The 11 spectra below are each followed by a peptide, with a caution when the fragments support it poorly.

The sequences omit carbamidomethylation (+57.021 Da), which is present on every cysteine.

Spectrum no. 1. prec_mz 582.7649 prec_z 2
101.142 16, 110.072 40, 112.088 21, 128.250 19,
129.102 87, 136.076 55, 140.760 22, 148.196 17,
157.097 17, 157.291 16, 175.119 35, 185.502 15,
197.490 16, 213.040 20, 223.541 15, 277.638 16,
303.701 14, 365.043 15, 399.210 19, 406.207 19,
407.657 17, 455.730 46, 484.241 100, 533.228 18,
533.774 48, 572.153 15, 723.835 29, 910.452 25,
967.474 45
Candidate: no reliable match

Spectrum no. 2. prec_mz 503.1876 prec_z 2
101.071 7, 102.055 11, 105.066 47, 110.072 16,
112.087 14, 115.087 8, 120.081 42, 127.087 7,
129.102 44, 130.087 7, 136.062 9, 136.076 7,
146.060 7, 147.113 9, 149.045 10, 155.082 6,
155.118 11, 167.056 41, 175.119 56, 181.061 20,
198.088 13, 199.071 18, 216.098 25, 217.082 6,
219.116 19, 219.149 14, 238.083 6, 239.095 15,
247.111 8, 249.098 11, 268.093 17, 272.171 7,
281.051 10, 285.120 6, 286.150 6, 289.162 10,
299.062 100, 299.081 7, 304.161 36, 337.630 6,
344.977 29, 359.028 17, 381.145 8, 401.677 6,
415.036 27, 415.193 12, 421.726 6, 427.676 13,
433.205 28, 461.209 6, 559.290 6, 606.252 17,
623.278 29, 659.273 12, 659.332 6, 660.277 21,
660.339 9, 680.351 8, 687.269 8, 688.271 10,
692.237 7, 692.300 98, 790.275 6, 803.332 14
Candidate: none found

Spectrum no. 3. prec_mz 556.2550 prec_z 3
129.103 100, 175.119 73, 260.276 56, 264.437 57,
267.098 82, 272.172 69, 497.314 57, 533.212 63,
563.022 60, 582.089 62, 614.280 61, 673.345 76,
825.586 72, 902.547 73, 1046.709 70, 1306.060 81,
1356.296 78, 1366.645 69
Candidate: no peptide assigned

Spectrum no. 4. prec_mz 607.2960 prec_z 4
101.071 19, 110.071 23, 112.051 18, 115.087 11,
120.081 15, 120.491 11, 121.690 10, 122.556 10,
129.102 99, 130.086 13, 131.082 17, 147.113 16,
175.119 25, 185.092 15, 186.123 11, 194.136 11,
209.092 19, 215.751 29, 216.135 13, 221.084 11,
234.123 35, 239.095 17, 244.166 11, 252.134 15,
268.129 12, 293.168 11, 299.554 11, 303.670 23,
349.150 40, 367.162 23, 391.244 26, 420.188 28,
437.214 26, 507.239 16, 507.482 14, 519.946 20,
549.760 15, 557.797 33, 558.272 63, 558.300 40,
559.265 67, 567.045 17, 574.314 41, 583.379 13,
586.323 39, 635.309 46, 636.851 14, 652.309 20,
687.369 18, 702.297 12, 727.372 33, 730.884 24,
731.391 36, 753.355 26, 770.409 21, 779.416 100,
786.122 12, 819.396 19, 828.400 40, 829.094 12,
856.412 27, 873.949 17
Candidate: none found

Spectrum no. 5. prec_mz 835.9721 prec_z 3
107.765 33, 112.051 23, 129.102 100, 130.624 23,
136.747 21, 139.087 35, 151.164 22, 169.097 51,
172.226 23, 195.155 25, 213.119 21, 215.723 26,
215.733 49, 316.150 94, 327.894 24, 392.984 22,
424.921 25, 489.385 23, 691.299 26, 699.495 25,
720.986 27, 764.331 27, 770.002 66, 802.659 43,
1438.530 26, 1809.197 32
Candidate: no peptide assigned

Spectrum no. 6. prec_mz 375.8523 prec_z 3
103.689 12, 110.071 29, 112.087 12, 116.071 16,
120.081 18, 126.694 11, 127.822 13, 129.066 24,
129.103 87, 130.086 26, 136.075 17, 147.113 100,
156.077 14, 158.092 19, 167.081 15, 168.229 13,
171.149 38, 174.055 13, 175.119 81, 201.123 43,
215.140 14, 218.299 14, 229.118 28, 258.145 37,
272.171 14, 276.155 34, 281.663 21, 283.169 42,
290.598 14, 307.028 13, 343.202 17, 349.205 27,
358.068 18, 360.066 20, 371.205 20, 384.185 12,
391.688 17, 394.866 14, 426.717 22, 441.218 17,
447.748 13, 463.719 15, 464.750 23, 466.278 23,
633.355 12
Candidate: none found

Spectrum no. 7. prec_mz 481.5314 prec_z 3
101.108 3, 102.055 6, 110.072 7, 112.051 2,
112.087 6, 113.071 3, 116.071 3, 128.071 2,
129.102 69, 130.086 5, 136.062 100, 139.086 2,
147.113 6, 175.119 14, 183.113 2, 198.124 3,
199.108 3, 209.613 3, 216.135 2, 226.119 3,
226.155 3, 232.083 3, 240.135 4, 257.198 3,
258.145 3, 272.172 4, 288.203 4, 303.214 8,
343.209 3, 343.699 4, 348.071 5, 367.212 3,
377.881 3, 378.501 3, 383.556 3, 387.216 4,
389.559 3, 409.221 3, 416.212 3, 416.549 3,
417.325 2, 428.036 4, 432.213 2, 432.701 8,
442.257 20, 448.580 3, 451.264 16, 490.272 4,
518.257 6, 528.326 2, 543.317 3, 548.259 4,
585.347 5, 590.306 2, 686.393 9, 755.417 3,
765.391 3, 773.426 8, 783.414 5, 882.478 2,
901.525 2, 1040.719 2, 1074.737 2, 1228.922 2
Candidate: no reliable match

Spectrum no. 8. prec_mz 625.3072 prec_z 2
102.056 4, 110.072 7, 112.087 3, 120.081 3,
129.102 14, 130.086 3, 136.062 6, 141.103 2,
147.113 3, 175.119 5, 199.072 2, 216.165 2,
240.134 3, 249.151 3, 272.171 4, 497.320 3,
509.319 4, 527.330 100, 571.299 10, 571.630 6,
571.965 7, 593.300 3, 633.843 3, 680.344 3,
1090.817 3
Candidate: no confident match

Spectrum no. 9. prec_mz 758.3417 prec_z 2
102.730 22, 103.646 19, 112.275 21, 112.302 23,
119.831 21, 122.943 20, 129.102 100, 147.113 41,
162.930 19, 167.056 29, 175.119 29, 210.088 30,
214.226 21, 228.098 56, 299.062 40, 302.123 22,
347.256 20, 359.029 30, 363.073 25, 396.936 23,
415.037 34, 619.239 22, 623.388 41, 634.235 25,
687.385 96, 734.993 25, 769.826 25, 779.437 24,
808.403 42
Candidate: no confident match

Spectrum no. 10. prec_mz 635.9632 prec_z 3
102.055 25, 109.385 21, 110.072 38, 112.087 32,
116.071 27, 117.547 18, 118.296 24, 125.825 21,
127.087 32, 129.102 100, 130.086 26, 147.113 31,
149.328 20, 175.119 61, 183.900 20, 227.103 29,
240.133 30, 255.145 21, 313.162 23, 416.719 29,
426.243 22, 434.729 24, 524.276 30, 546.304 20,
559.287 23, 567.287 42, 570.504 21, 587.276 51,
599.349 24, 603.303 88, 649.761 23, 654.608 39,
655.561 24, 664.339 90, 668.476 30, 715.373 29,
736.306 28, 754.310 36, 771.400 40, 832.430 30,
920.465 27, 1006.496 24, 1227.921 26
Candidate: unknown

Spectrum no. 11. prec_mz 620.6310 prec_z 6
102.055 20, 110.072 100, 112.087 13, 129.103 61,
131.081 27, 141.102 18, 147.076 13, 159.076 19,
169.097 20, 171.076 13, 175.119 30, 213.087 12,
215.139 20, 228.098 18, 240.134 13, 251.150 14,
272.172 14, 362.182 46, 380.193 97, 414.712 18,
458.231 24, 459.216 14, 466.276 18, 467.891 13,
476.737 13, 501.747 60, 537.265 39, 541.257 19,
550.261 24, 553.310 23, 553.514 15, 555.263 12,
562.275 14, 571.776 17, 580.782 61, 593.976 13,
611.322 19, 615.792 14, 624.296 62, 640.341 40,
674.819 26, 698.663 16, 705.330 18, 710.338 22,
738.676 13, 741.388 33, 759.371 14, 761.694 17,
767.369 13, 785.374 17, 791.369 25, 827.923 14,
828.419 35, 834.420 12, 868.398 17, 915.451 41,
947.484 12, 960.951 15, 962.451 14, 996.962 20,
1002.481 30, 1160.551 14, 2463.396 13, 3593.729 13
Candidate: no peptide assigned

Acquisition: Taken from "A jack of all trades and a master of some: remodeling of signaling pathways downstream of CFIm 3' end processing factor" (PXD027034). Organism of origin: Homo sapiens. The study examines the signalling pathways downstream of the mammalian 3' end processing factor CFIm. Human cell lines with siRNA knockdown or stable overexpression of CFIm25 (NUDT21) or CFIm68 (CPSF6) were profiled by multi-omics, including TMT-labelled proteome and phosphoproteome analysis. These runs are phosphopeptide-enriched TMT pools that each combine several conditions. MS used: Q Exactive HF.